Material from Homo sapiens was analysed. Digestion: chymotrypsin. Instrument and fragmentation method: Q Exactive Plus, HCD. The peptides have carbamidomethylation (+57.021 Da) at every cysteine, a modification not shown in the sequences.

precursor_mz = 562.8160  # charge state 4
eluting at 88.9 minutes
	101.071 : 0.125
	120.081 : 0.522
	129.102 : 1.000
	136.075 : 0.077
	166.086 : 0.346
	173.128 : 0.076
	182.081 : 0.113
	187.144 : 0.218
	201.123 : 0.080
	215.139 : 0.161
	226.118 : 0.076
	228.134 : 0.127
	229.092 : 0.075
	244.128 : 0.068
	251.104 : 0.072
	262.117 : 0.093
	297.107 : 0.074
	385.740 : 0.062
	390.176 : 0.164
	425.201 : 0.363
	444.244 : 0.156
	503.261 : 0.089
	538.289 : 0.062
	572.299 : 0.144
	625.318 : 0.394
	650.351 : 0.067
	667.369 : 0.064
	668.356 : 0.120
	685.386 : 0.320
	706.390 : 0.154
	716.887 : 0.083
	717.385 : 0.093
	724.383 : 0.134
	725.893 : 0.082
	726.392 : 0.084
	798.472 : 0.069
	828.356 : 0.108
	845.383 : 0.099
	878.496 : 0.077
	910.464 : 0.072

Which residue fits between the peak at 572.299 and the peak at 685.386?
The interval measures 113.087 and matches leucine or isoleucine (L/I), residue mass 113.084.

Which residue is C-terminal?
It is tyrosine (Y).

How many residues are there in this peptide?
It contains 19 residues.

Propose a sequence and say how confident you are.
1. LNKTDLLEEKVQIVSIKDY (99%)

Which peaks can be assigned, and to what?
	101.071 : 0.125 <Q immonium>
	120.081 : 0.522 <?>
	129.102 : 1.000 <?>
	136.075 : 0.077 <Y immonium>
	166.086 : 0.346 <?>
	173.128 : 0.076 <?>
	182.081 : 0.113 <y1+>
	187.144 : 0.218 <?>
	201.123 : 0.080 <?>
	215.139 : 0.161 <?>
	226.118 : 0.076 <?>
	228.134 : 0.127 <b2+>
	229.092 : 0.075 <?>
	244.128 : 0.068 <?>
	251.104 : 0.072 <?>
	262.117 : 0.093 <?>
	297.107 : 0.074 <y2+>
	385.740 : 0.062 <?>
	390.176 : 0.164 <?>
	425.201 : 0.363 <y3+>
	444.244 : 0.156 <SIKD internal>
	503.261 : 0.089 <?>
	538.289 : 0.062 <y4+>
	572.299 : 0.144 <b5+>
	625.318 : 0.394 <y5+>
	650.351 : 0.067 <?>
	667.369 : 0.064 <b6-H2O+>
	668.356 : 0.120 <b6-NH3+>
	685.386 : 0.320 <b6+>
	706.390 : 0.154 <b12++>
	716.887 : 0.083 <y12-H2O++>
	717.385 : 0.093 <y12-NH3++>
	724.383 : 0.134 <y6+>
	725.893 : 0.082 <y12++>
	726.392 : 0.084 <y12++ isotope>
	798.472 : 0.069 <b7+>
	828.356 : 0.108 <?>
	845.383 : 0.099 <?>
	878.496 : 0.077 <?>
	910.464 : 0.072 <?>

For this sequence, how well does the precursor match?
Since the calculated m/z is 562.8163, the error works out to -0.6 ppm.

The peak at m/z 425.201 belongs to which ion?
Peak at m/z 425.201, assigned y3+: the last 3 residues (KDY), charge 1+.

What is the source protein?
Guanine nucleotide-binding protein subunit alpha-13 (GNA13, Q14344), residues 290 to 308.